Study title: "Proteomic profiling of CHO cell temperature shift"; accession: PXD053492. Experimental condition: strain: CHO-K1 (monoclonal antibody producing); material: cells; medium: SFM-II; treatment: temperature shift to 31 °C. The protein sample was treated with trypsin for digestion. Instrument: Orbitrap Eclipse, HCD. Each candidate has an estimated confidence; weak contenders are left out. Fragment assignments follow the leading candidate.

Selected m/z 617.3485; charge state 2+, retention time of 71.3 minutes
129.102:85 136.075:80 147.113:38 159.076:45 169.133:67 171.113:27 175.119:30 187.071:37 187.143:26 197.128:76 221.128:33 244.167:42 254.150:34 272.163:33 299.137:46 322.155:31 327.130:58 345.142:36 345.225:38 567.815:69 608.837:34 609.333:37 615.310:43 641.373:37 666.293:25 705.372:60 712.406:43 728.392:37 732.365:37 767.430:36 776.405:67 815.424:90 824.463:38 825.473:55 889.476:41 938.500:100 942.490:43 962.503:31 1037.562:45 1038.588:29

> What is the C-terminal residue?
Arginine, R.

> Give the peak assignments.
a2 at 169.133 | y1 at 175.119 | b2 at 197.128 | y3 at 345.225 | y11^2 at 567.815 | prec-NH3^2 at 608.837 | y7 at 767.430 | y8 at 824.463 | b9 at 889.476 | y9 at 938.500 | y10 at 1037.562

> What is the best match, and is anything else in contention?
VPVNGPPIDIGR (almost certain, 99%)

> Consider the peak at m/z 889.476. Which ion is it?
m/z: 889.476 | Ion: b9 | Description: the first 9 residues (VPVNGPPID), charge 1+

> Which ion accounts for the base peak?
Assignment for m/z 938.500: y9, i.e. the last 9 residues (NGPPIDIGR), charge 1+.

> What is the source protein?
Cation-independent mannose-6-phosphate receptor (Igf2r, A0A8C2MX50), residues 1716 to 1727 (other genes whose proteins hold it: 1).

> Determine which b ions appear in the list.
b2 and b9.